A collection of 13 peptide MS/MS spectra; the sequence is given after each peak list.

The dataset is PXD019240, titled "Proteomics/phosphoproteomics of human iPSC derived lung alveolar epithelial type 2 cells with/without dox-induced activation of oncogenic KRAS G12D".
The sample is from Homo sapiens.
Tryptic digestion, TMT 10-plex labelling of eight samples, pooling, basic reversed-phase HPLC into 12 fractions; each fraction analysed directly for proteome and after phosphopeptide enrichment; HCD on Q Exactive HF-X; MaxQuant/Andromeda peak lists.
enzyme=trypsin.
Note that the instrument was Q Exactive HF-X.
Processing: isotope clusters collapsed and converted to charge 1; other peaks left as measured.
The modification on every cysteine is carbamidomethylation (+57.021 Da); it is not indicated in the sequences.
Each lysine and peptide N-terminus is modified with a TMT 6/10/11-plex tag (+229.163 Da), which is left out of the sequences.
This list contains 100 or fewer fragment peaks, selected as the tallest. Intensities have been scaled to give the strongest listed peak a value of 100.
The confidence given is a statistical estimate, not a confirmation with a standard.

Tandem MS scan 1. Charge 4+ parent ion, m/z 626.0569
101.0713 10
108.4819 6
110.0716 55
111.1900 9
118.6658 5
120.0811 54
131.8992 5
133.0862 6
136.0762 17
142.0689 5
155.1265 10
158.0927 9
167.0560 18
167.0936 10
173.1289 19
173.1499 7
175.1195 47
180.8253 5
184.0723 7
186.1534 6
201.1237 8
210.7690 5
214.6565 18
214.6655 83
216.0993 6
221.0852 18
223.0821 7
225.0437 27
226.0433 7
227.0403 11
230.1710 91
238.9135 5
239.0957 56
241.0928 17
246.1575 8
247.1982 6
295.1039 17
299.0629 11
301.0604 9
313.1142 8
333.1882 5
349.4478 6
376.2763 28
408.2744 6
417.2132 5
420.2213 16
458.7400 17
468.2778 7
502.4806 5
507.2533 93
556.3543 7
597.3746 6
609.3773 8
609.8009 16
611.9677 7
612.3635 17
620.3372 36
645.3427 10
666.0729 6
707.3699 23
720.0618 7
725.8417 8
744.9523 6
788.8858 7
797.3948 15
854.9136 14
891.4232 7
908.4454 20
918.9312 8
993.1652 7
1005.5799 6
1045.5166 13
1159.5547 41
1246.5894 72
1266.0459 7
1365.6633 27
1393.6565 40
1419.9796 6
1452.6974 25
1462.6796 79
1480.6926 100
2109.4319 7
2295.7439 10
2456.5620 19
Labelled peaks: 120.08 (F immonium); 158.09 (y1-NH3); 173.13 (int. SL-CO); 175.12 (y1); 201.12 (int. SL); 230.17 (tag ion); 246.16 (y2); 333.19 (y3); 420.22 (y4); 458.74 (b7++); 507.25 (y5); 620.34 (y6); 645.34 (b5); 707.37 (y7); 797.39 (b13++); 891.42 (y9-NH3); 908.45 (y9); 1045.52 (b8); 1159.55 (b9); 1246.59 (b10); 1365.66 (a11); 1393.66 (b11); 1452.70 (a12); 1462.68 (b12-H2O); 1480.69 (b12)
Call: GVSGDRDENSFSLNSSISSSAR
ID confidence: almost certain

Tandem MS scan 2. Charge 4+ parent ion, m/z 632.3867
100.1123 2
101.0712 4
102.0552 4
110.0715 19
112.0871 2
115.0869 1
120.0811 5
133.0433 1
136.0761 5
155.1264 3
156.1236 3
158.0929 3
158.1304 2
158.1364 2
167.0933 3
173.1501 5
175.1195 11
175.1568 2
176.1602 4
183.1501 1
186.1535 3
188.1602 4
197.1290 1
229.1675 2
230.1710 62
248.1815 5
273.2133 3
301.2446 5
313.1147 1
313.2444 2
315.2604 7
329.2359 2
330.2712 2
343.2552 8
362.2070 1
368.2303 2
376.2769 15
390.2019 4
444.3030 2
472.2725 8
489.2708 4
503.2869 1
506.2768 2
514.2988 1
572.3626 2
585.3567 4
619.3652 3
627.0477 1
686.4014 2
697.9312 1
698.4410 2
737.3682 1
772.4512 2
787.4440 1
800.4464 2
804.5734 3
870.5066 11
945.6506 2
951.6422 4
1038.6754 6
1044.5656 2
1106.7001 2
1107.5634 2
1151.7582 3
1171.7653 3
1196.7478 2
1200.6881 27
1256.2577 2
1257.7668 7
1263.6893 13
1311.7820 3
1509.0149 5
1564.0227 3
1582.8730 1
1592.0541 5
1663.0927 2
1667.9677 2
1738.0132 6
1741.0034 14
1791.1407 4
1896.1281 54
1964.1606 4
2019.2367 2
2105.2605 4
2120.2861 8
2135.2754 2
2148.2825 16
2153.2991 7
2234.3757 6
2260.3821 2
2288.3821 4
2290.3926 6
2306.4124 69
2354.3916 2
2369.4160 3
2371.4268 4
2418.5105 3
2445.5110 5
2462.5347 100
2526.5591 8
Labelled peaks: 101.07 (Q immonium); 120.08 (F immonium); 230.17 (tag ion); 315.26 (a1); 343.26 (b1); 376.28 (y1); 444.30 (b2); 572.36 (b3); 686.40 (b4); 772.45 (a5); 800.45 (b5); 804.57 (y3); 951.64 (y4); 1038.68 (y5); 1151.76 (y6); 1311.78 (b8-CH4SO); 1509.01 (y7); 1592.05 (y8-CH4SO); 1663.09 (y9-CH4SO); 2019.24 (y12-CH4SO); 2120.29 (y13-CH4SO)
Call: ITQNNAM(ox)KISFAKK
ID confidence: highly likely

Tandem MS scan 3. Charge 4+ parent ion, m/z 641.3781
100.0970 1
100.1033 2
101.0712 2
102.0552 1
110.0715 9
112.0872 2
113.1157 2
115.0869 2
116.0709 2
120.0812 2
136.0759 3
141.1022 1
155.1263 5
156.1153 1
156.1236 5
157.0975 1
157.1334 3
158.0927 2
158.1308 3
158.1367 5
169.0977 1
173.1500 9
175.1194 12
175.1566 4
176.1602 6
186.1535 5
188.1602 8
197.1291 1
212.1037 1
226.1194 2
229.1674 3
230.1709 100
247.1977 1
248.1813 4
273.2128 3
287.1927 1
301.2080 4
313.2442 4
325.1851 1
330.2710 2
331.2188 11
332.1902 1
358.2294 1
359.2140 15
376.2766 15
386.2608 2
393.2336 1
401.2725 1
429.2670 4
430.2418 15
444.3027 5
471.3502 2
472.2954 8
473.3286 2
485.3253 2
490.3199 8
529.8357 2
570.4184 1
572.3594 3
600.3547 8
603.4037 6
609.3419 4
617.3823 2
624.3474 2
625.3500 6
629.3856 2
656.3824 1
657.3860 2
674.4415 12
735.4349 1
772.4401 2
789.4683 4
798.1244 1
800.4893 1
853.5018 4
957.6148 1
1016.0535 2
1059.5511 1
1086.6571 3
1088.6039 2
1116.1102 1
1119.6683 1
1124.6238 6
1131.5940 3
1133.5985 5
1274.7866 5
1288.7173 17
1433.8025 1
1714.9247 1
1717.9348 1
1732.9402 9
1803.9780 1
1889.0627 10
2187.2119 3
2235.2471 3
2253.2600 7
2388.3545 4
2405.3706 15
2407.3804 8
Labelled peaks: 101.07 (Q immonium); 102.06 (E immonium); 230.17 (tag ion); 331.22 (a1); 359.21 (b1); 376.28 (y1); 444.30 (a2); 472.30 (b2); 490.32 (y2); 572.36 (a3); 600.35 (b3); 603.40 (y3); 629.39 (y7-NH3++); 674.44 (y4); 735.43 (y13+++); 772.44 (y5-NH3); 789.47 (y5); 957.61 (b4); 1086.66 (b5); 1274.79 (y7); 1288.72 (b7); 1889.06 (b10); 2187.21 (b13)
Call: ELQKESDQKDALNK
ID confidence: almost certain

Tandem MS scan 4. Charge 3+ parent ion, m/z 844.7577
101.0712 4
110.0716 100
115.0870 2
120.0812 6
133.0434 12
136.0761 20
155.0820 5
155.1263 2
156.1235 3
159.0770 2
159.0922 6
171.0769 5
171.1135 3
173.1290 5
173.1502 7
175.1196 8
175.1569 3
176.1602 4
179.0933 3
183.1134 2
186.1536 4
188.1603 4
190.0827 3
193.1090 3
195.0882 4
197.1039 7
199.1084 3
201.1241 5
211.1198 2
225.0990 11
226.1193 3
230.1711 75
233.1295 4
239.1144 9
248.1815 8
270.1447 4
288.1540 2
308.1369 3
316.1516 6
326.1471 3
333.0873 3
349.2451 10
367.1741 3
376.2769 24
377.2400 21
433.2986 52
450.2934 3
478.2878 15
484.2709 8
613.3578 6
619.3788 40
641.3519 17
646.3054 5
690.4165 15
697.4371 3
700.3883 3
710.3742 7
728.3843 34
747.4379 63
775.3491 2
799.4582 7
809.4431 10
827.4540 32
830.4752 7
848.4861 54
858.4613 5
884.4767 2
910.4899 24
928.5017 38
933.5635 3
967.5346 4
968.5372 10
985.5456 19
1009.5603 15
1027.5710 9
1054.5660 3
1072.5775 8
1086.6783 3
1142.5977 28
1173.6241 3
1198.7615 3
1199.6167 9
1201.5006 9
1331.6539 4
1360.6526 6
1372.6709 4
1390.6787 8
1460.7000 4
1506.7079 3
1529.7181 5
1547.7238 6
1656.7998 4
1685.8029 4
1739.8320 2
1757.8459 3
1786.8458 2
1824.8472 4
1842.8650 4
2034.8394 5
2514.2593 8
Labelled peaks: 110.07 (H immonium); 120.08 (F immonium); 133.04 (C(cam) immonium); 136.08 (Y immonium); 159.08 (int. TG); 159.09 (W immonium); 173.13 (int. VT-CO); 183.11 (int. VT-H2O); 197.10 (int. SH-CO); 201.12 (int. VT); 211.12 (int. HT-CO); 225.10 (int. SH); 230.17 (tag ion); 239.11 (int. HT); 270.14 (int. SVT-H2O); 288.15 (int. SVT); 308.14 (int. TSH-H2O); 316.15 (int. TVD); 326.15 (int. TSH); 333.09 (int. DGC); 349.25 (a1); 367.17 (int. HTGA); 376.28 (y1); 377.24 (b1); 433.30 (y2); 450.29 (a2); 478.29 (b2); 484.27 (y7-H2O++); 613.36 (a3); 619.38 (y3); 641.35 (b3); 690.42 (y4); 700.39 (a4); 710.37 (b4-H2O); 728.38 (b4); 747.44 (y5); 799.46 (a5); 809.44 (b5-H2O); 827.45 (b5); 830.48 (y6-H2O); 848.49 (y6); 910.49 (b6-H2O); 928.50 (b6); 967.53 (y7-H2O); 985.55 (y7); 1009.56 (b7-H2O); 1027.57 (b7); 1054.57 (y8-H2O); 1072.58 (y8); 1142.60 (b8); 1173.62 (y9); 1199.62 (b9); 1372.67 (y11-H2O); 1390.68 (y11); 1460.70 (b11); 1529.72 (b12-H2O); 1547.72 (b12); 1824.85 (b15-H2O); 1842.87 (b15)
Call: FTYSVTVDGCTSHTGAWGK
ID confidence: almost certain

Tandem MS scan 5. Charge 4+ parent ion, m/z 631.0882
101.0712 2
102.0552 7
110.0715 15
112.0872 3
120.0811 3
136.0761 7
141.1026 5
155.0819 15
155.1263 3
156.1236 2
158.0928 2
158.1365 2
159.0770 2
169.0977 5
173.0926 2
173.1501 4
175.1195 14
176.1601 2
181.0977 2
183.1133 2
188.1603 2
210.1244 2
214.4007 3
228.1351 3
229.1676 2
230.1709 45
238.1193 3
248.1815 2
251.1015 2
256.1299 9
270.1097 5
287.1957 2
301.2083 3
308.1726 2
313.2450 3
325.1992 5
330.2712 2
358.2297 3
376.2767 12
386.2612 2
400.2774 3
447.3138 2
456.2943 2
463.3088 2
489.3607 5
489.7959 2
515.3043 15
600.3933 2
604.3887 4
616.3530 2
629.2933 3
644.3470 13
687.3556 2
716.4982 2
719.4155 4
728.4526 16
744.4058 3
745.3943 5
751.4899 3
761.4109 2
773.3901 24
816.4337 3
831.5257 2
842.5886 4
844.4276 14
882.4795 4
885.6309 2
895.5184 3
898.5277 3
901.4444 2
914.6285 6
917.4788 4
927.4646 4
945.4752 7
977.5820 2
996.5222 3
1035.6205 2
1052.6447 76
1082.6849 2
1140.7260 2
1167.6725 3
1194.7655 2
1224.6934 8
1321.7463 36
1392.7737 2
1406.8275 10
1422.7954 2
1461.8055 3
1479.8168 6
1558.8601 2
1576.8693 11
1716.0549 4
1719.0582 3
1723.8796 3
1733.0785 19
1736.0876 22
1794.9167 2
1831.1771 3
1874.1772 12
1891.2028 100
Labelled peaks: 102.06 (E immonium); 112.09 (R-NH3 immonium); 230.17 (tag ion); 238.12 (int. TPG-H2O); 256.13 (int. TPG); 270.11 (int. PGD); 287.20 (b1); 325.20 (int. PAR); 376.28 (y1); 400.28 (b2); 463.31 (y2); 515.30 (b3); 616.35 (a4); 644.35 (b4); 728.45 (y5); 745.39 (a5); 773.39 (b5); 816.43 (a6); 844.43 (b6); 917.48 (a7); 927.46 (b7-H2O); 945.48 (b7); 1035.62 (y8-NH3); 1052.64 (y8); 1167.67 (y9); 1224.69 (y10); 1321.75 (y11); 1422.80 (y12); 1461.81 (y13-H2O); 1479.82 (y13); 1558.86 (y14-H2O); 1576.87 (y14)
Call: GLDEEATPGTPGDPARPPASK
ID confidence: almost certain

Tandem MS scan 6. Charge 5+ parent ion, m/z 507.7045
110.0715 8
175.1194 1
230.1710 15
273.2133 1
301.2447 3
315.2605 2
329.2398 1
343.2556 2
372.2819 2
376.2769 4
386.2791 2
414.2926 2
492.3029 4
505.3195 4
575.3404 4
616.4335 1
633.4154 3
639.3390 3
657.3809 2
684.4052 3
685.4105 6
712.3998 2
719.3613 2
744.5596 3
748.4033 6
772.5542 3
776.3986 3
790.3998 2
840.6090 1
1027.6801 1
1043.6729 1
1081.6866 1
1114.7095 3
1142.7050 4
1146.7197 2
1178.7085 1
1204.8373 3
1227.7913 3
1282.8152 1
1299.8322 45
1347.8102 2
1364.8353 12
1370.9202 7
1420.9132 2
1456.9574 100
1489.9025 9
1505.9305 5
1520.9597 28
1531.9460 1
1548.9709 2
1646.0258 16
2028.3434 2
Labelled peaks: 110.07 (H immonium); 230.17 (tag ion); 301.24 (a1); 329.24 (b1); 376.28 (y1); 492.30 (b2); 575.34 (b3-CH4SO); 639.34 (b3); 712.40 (b4-CH4SO); 748.40 (a4); 776.40 (b4); 1204.84 (y4); 1420.91 (y6); 1531.95 (y7-NH3); 1548.97 (y7); 1646.03 (y8)
Call: VYM(ox)HLPQTDNKKK
ID confidence: highly likely

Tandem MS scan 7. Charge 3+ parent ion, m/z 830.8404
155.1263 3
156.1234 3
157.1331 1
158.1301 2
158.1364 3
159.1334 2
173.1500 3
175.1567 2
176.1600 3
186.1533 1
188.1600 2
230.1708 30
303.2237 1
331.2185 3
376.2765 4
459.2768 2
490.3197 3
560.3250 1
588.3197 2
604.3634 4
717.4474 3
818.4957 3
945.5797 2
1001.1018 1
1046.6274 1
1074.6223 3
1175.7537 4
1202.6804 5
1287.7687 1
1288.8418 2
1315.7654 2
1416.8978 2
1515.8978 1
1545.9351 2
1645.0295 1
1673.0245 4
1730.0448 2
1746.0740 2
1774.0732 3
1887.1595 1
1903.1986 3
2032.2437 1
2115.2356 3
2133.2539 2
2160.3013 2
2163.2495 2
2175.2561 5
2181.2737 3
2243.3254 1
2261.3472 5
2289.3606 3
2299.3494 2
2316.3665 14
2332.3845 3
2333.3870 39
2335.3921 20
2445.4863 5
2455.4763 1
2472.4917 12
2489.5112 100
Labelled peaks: 230.17 (tag ion); 303.22 (a1); 331.22 (b1); 376.28 (y1); 459.28 (b2); 490.32 (y2); 560.33 (a3); 588.32 (b3); 604.36 (y3); 717.45 (y4); 818.50 (y5); 945.58 (b4); 1001.10 (b11++); 1046.63 (a5); 1074.62 (b5); 1175.75 (y6); 1202.68 (b6); 1287.77 (a7); 1288.84 (y7); 1315.77 (b7); 1416.90 (y8); 1545.94 (y9); 1645.03 (a8); 1673.02 (b8); 1746.07 (a9); 1774.07 (b9); 1887.16 (b10); 1903.20 (y10); 2032.24 (y11); 2115.24 (b12); 2160.30 (y12)
Call: TQEKEQIKTLNNK
ID confidence: almost certain

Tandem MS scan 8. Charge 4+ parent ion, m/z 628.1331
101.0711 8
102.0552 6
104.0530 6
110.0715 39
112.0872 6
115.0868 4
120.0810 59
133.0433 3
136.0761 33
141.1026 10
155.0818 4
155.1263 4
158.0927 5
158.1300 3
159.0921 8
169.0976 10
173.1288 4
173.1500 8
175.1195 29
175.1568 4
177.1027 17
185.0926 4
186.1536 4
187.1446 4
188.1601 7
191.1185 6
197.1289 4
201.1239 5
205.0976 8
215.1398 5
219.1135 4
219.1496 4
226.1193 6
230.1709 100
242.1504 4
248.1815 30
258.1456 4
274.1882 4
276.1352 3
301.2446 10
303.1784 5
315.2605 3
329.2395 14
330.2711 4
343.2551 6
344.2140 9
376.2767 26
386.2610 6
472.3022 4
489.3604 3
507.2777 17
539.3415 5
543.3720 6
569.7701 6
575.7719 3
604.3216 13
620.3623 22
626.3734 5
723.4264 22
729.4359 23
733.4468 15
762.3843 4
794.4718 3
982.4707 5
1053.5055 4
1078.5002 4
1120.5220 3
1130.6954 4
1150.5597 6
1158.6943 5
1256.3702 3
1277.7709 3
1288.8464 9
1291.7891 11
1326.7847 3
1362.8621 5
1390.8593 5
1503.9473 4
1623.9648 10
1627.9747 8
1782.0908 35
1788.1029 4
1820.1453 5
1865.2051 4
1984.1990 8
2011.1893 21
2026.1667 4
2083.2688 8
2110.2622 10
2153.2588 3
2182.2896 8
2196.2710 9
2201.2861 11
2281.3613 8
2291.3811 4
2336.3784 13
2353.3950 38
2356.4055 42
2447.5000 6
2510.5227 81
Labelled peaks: 101.07 (Q immonium); 112.09 (R-NH3 immonium); 120.08 (F immonium); 136.08 (Y immonium); 230.17 (tag ion); 301.24 (a1); 329.24 (b1); 376.28 (y1); 539.34 (y2); 543.37 (b3); 626.37 (y3); 723.43 (y4); 729.44 (b5)
Call: VTLADFKGVLQRPSYK
ID confidence: highly likely

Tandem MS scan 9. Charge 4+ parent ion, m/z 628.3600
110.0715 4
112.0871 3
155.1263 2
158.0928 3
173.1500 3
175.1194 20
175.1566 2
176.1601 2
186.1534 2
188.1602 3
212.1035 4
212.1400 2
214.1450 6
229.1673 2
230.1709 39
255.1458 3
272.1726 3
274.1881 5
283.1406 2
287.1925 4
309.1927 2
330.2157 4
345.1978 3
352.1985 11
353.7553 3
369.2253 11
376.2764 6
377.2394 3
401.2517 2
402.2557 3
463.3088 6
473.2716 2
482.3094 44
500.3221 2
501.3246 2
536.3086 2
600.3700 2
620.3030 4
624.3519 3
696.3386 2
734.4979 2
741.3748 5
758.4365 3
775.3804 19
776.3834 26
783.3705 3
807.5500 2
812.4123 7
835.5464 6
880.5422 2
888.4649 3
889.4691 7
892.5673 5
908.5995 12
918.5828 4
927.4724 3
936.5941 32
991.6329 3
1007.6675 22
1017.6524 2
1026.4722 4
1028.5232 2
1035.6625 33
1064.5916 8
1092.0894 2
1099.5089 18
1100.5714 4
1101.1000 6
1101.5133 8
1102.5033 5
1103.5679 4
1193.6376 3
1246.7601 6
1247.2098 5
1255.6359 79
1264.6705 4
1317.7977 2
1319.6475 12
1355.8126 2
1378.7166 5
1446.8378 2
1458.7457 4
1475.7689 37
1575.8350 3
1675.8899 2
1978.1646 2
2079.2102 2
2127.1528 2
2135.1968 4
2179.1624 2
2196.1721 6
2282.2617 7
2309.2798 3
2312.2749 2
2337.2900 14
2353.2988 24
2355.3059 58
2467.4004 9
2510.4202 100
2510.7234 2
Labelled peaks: 112.09 (R-NH3 immonium); 158.09 (y1-NH3); 175.12 (y1); 230.17 (tag ion); 283.14 (int. PNA); 377.24 (b1); 620.30 (y5); 734.50 (b2); 758.44 (b10-H2O++); 807.55 (a3); 835.55 (b3); 908.60 (a4); 918.58 (b4-H2O); 936.59 (b4); 1007.67 (a5); 1017.65 (b5-H2O); 1035.66 (b5); 1064.59 (y7); 1193.64 (y8); 1246.76 (b7); 1264.67 (y9); 1317.80 (b8); 1378.72 (y10); 1446.84 (b9); 1458.75 (y11-NH3); 1475.77 (y11); 1675.89 (y13); 1978.16 (b12); 2079.21 (b13); 2510.42 (precursor)
Call: FKTTVPNAESKSTQER
ID confidence: almost certain

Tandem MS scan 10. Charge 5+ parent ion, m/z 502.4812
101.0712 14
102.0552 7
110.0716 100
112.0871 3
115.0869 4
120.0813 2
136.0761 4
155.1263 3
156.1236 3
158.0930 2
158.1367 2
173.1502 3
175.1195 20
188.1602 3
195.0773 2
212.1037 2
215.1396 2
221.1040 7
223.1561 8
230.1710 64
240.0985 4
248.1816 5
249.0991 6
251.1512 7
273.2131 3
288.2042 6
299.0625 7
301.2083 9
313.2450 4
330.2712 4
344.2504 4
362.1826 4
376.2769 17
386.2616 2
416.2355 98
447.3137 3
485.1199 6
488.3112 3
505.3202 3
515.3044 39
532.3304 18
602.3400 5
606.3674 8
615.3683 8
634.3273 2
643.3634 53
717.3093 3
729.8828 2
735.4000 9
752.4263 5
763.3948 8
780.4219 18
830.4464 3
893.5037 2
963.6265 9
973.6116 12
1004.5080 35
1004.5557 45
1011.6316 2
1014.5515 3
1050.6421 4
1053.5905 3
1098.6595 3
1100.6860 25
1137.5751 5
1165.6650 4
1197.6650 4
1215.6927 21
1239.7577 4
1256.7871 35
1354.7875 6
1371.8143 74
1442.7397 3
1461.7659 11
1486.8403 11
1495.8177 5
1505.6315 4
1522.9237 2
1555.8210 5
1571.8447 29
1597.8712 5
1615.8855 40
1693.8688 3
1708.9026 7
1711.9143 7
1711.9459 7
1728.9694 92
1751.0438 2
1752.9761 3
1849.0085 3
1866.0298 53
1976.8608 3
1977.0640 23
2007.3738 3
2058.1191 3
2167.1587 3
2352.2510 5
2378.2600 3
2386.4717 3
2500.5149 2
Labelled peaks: 101.07 (Q immonium); 102.06 (E immonium); 110.07 (H immonium); 112.09 (R-NH3 immonium); 223.16 (int. HL-CO); 230.17 (tag ion); 251.15 (int. HL); 273.21 (a1); 301.21 (b1); 376.28 (y1); 416.24 (b2); 505.32 (y2); 515.30 (b3); 606.37 (y3); 615.37 (a4); 643.36 (b4); 752.43 (a5); 763.39 (b5-NH3); 780.42 (b5); 893.50 (b6); 963.63 (y4); 1100.69 (y5); 1137.58 (b8); 1239.76 (y6-NH3); 1256.79 (y6); 1354.79 (y7-NH3); 1371.81 (y7); 1486.84 (y8); 1597.87 (y9-H2O); 1615.89 (y9); 1711.95 (y10-NH3); 1728.97 (y10); 1849.01 (y11-NH3); 1866.03 (y11); 1977.06 (y12-NH3)
Call: ADVQHLEDDRHKTEK
ID confidence: almost certain

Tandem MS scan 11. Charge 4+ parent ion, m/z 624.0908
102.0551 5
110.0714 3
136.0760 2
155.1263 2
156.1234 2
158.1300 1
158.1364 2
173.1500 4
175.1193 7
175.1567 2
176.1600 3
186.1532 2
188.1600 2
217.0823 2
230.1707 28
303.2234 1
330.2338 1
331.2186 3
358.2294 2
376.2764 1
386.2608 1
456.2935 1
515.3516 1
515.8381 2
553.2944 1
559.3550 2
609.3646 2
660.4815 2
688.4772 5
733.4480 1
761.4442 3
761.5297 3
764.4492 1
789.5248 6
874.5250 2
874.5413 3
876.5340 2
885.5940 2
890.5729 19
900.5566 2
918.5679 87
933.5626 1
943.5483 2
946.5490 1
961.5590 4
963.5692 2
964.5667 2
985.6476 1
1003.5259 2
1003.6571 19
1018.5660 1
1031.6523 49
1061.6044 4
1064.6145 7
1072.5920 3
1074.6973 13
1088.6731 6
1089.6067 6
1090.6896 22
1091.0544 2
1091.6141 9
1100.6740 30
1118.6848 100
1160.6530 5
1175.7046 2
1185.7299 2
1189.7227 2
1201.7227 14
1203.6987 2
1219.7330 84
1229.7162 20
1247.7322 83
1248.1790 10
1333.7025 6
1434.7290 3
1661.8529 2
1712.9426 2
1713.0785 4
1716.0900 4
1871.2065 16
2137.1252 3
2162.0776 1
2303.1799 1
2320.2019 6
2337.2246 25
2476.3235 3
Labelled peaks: 110.07 (H immonium); 136.08 (Y immonium); 175.12 (y1); 230.17 (tag ion); 330.23 (a1); 358.23 (b1); 515.35 (y2-NH3); 885.59 (b4); 946.55 (y5); 1160.65 (b6); 1333.70 (y9); 1434.73 (b9); 1661.85 (b11)
Call: QGLKCDGCGLNYHKR
ID confidence: highly likely

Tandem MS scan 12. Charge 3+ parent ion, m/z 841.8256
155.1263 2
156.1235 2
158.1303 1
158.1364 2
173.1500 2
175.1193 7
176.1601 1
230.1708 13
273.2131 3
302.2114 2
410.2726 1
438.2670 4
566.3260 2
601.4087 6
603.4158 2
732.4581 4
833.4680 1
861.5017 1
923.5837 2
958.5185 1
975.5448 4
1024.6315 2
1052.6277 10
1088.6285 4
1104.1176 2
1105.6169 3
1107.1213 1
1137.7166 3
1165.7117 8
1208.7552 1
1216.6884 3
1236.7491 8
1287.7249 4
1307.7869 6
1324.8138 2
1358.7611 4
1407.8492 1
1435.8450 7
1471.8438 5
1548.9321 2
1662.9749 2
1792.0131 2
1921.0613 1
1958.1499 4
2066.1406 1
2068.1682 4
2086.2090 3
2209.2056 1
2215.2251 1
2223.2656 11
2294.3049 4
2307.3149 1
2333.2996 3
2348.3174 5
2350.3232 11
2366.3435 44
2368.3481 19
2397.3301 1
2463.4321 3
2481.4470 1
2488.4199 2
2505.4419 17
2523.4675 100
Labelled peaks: 175.12 (y1); 230.17 (tag ion); 273.21 (a1); 302.21 (y3++); 410.27 (a2); 438.27 (b2); 566.33 (b3); 603.42 (y3); 732.46 (y4); 861.50 (y5); 923.58 (b4); 958.52 (y6-NH3); 975.54 (y6); 1024.63 (a5); 1052.63 (b5); 1088.63 (y7); 1137.72 (a6); 1165.71 (b6); 1208.76 (a7); 1216.69 (y8); 1236.75 (b7); 1287.72 (y9); 1307.79 (b8); 1358.76 (y10); 1407.85 (a9); 1435.85 (b9); 1471.84 (y11); 1548.93 (b10); 1662.97 (b11); 1792.01 (b12); 1921.06 (b13); 1958.15 (y13); 2086.21 (y14); 2223.27 (y15); 2523.47 (precursor)
Call: AHQKELAAQLNEEAKR
ID confidence: almost certain

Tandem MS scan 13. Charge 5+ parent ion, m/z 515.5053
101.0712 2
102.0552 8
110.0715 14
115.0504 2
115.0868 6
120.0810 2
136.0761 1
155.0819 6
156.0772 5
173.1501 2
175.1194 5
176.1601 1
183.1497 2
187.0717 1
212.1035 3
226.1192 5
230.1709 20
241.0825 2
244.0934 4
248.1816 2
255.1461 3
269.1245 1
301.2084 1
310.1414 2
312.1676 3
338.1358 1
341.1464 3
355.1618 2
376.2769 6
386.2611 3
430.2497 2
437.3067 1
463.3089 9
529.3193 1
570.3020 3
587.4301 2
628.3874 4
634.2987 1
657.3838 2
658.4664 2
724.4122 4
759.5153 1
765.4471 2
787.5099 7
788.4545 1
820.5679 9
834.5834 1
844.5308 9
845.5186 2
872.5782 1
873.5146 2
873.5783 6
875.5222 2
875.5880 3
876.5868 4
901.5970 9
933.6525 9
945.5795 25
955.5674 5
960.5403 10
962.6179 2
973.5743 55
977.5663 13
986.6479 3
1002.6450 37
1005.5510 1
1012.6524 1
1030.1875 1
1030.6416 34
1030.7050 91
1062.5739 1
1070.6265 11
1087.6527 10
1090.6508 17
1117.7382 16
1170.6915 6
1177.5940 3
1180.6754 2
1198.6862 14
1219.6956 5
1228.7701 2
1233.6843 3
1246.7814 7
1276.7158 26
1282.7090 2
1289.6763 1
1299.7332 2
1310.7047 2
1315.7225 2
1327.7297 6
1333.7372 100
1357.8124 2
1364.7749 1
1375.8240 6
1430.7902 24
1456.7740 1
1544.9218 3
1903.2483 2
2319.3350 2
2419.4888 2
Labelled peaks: 101.07 (Q immonium); 102.06 (E immonium); 230.17 (tag ion); 355.16 (int. EPQ); 376.28 (y1); 463.31 (y2); 587.43 (b1); 658.47 (b2); 759.52 (a3); 787.51 (b3); 820.57 (y3); 844.53 (b4); 933.65 (y4); 945.58 (a5); 955.57 (b5-H2O); 973.57 (b5); 1030.71 (y5); 1070.63 (b6); 1117.74 (y6); 1170.69 (a7); 1180.68 (b7-H2O); 1198.69 (b7); 1228.77 (y7-H2O); 1246.78 (y7); 1299.73 (a8); 1310.70 (b8-NH3); 1327.73 (b8); 1357.81 (y8-H2O); 1375.82 (y8); 1456.77 (b9)
Call: KAEGEPQEESPLKSK
ID confidence: almost certain